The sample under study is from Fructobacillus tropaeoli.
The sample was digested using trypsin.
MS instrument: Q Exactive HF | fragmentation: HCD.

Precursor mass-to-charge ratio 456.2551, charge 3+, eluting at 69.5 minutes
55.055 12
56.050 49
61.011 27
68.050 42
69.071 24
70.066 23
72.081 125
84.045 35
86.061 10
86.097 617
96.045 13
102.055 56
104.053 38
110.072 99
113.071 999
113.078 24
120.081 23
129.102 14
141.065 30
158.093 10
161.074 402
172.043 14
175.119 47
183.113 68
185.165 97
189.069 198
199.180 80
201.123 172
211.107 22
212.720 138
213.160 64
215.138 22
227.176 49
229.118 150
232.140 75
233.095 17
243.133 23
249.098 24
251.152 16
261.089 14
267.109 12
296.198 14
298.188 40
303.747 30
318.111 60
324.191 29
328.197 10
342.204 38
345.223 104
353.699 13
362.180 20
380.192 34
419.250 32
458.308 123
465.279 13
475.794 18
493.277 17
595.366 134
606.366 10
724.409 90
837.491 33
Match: GMEVILEHLLGR (secure, 99%)
Formula: C60H103N17O17S; Precursor mass error: -0.3 ppm; Neutral mass: 1365.743 Da; Residues the ladder does not order: G1-M2
Interpreted peaks: V immonium 72.081, E-H2O immonium 84.045, L/I immonium 86.097, E immonium 102.055, M immonium 104.053, H immonium 110.072, y1-NH3 158.093, a2 161.074, y1 175.119, int(VI-CO) 185.165, b2 189.069, int(IL-CO) 199.180, int(EV-CO) 201.123, int(EV-H2O) 211.107, int(VI) 213.160, int(LE-CO) 215.138, int(IL) 227.176, int(EV) 229.118, y2 232.140, int(ME-CO) 233.095, int(LE) 243.133, int(EH-H2O) 249.098, int(HL) 251.152, int(ME) 261.089, int(EH) 267.109, y5²⁺ 298.188, b3 318.111, int(EVI-H2O) 324.191, y3-NH3 328.197, int(EVI) 342.204, y3 345.223, y6-H2O²⁺ 353.699, int(LEH-H2O) 362.180, int(LEH) 380.192, y7²⁺ 419.250, y4 458.308, y8²⁺ 475.794, int(ILEH) 493.277, y5 595.366, y6 724.409, y7 837.491